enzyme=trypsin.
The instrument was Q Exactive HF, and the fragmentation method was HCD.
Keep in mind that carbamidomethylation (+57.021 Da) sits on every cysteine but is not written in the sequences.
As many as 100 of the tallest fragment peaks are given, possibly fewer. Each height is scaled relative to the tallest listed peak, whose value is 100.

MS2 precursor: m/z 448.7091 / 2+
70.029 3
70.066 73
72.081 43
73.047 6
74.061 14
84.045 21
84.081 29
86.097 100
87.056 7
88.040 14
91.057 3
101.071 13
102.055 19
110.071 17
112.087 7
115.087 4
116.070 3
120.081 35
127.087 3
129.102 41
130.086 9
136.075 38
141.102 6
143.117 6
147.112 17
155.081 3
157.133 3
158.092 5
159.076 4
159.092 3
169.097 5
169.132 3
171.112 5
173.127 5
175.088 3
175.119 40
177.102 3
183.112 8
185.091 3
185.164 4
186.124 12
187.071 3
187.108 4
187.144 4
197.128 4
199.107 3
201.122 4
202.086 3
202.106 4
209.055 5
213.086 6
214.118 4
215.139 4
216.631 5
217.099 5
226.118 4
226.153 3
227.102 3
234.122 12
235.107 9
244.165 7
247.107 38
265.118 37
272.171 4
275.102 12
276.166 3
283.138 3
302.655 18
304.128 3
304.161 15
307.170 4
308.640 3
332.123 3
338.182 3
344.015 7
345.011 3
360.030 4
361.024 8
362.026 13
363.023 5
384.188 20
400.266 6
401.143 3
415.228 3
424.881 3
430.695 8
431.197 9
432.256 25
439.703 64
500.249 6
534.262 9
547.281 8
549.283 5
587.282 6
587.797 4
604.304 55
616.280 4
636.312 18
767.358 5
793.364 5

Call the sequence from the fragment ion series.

A neutral mass of 895.404 Da follows from the precursor at m/z 448.7091 with charge 2+.

y ladder as read from the C-terminus, with water plus a proton (19.018) as the base:
y1 175.119: +156.101 = R
y2 304.161: +129.042 = E
y3 432.256: +128.095 = K
y4 547.281: +115.025 = D
y5 604.304: +57.023 = G
The last y ion falls 292.11 short of MH+, which corresponds to perhaps E + Y (order unknown)

Putting the steps together: [gap 292.11]GDKER. This is not a full sequence.

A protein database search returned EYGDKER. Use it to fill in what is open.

292.11 = EY (calculated 292.106)
Whole peptide: calculated 895.404 Da, measured 895.404.

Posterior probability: 0.99
Peak labels: 439.703 is precursor-H2O^2 | 604.304 is y5 | 175.119 is y1 | 136.075 is Imm-Y | 265.118 is a2 | 84.081 is Imm-K-NH3 | 432.256 is y3 | 84.045 is Imm-E-H2O | 384.188 is y6^2 | 102.055 is a1 | 302.655 is y5^2 | 304.161 is y2 | 88.040 is Imm-D | 275.102 is b2-H2O | 547.281 is y4 | 112.087 is Imm-R-NH3 | 587.282 is y5-NH3 | 158.092 is y1-NH3 | 415.228 is y3-NH3 | 332.123 is b3-H2O